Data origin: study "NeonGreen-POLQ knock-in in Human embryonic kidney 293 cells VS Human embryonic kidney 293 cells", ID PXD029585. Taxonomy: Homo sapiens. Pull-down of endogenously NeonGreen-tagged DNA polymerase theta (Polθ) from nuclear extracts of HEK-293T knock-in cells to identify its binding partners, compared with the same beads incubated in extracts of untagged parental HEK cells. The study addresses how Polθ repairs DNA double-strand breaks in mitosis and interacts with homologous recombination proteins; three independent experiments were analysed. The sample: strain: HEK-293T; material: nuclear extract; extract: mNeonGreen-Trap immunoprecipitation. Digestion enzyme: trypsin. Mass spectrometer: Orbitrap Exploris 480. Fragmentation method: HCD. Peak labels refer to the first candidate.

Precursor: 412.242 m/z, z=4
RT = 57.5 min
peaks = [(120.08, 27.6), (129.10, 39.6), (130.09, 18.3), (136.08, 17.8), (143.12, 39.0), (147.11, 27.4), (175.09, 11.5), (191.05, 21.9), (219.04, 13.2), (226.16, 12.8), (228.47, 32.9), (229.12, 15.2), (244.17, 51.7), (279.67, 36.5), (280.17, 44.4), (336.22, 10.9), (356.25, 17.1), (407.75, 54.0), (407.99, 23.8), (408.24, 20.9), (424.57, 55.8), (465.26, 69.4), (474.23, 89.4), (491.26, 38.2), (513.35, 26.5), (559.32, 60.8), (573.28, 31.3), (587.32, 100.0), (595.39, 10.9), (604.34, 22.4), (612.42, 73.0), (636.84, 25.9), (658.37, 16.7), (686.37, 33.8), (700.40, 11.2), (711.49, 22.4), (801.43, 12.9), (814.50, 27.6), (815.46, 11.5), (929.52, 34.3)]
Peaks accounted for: y1 147.11 | y2 244.17 | y4 513.35 | y5 612.42 | y6 711.49 | y6++ 356.25 | y7 814.50 | y7++ 407.75 | y8 929.52 | y8++ 465.26 | b4 491.26 | b5 604.34 | y1-H2O 129.10 | y1-NH3 130.09 | y2-H2O 226.16 | y5-NH3 595.39 | b4-NH3 474.23 | b5-NH3 587.32 | b6-NH3 700.40 | b11-NH3++ 636.84 | p-NH3++++ 407.99 | int DC-CO 191.05 | int DC 219.04 | int ID 229.12 | immonium Y 136.08 | p-NH3++++ M+1 408.24
Proposed sequence: QYK[+14.0157]GIIDCVVRIPK (probable)
Mods: methylation on K3; Calculated monoisotopic mass: 1644.9385 Da; Backbone bonds with an ion: 9 of 13; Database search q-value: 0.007; Precursor neutral mass: 1644.939 Da; Residues the ladder does not order: Q1-G4, R11-I12